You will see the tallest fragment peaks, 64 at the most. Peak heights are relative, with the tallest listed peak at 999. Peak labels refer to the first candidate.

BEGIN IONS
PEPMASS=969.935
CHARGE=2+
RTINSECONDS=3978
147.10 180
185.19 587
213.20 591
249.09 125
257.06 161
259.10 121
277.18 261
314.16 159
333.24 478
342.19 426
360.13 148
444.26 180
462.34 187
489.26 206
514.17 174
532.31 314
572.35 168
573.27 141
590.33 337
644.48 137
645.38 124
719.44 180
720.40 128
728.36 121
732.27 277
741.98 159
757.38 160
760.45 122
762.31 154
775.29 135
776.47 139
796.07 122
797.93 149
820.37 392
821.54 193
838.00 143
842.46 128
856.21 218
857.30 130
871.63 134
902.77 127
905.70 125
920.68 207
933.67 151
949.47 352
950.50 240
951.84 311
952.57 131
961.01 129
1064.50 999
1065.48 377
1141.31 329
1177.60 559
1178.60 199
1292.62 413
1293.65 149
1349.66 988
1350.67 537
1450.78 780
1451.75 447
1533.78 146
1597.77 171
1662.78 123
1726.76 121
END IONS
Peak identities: {"147.10": "y1", "333.24": "y2", "462.34": "y3", "719.44": "y5", "820.37": "y6", "949.47": "y7", "1064.50": "y8", "1177.60": "y9", "1292.62": "y10", "1349.66": "y11", "1450.78": "y12", "1597.77": "y13", "1726.76": "y14", "920.68": "y15²⁺", "213.20": "b2", "342.19": "b3", "489.26": "b4", "762.31": "b7", "444.26": "y3-H2O", "185.19": "a2", "314.16": "a3", "572.35": "b5-H2O or y4-H2O", "590.33": "y4 or b5", "961.01": "parent-H2O²⁺", "821.54": "y6 13C", "950.50": "y7 13C", "1065.48": "y8 13C", "1178.60": "y9 13C", "1293.65": "y10 13C", "1350.67": "y11 13C", "1451.75": "y12 13C"}
Match: VLEM(ox)TGDIDETEQEWK (prob. 99%)
Modified residues: oxidation on M4
Formula: C82H127N19O33S
Calculated mass: 1937.8564 Da
Intensity explained: 67%
Backbone bonds with an ion: 14 of 15
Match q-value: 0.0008
Neutral mass: 1937.855 Da
Residues whose order the peaks leave open: E12-Q13

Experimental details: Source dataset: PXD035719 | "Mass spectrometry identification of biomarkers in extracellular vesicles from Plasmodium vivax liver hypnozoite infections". Conditions of this sample: material: plasma extracellular vesicles. Cleavage enzyme: trypsin. Acquisition: HCD on Orbitrap Fusion Lumos. Fragment m/z values are accurate only to about 0.5.